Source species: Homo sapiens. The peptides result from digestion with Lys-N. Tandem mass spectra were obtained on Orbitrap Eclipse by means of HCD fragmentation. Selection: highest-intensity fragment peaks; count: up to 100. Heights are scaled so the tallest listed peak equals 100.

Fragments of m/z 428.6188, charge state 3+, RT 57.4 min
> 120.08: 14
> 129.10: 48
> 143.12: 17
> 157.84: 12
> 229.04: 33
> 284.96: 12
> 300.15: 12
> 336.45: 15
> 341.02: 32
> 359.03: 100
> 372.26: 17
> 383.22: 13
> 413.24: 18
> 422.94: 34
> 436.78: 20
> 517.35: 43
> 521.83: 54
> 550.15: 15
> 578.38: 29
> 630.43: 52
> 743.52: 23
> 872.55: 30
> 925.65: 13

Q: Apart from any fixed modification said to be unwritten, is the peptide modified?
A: No modifications to list.

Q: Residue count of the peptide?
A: It contains 11 residues.

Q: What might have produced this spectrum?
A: KIGIEIIKRTL - 99%

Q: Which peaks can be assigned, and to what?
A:
mz,ion
517.35,y4
630.43,y5
743.52,y6
372.26,y6(2+)
872.55,y7
436.78,y7(2+)
521.83,y9(2+)
578.38,y10(2+)
422.94,precursor-NH3(3+)
300.15,internal GIE

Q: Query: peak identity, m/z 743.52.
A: m/z 743.52 is labelled y6, which refers to the last 6 residues (IIKRTL), charge 1+.

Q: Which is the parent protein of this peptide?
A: 60 kDa heat shock protein, mitochondrial (HSPD1, P10809), residues 462 to 472.

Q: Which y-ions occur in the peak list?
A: y4, y5, y6, y7, y9 and y10.

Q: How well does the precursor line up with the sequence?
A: Error in ppm: +0.7 (calculated m/z 428.6185).